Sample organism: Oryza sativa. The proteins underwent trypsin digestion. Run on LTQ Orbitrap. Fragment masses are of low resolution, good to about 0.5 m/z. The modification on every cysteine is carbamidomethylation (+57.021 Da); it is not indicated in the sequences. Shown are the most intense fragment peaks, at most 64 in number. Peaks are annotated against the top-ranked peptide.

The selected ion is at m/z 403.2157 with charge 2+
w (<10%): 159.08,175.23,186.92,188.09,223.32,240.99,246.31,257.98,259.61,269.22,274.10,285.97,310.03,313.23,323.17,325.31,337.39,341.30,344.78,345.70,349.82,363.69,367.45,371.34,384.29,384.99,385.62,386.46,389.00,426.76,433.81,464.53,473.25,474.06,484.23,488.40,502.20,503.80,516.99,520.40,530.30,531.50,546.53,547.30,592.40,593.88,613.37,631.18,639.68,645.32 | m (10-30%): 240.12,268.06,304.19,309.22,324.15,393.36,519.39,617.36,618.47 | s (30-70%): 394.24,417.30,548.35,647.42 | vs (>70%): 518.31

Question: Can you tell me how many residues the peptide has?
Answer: It has 7 residues.

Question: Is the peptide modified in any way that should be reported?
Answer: None.

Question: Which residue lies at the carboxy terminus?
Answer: Residue: arginine (R).

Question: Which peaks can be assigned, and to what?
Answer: b(2) at 159.08, y(1) at 175.23, b(3)-H2O at 240.12, y(2) at 304.19, y(5)(2+) at 324.15, prec-H2O(2+) at 394.24, y(3) at 417.30, b(5)-H2O at 484.23, b(5) at 502.20, y(4) at 548.35, b(6)-H2O at 613.37, y(5) at 647.42

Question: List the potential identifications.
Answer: ASVMLER
Match confidence: firm, 99%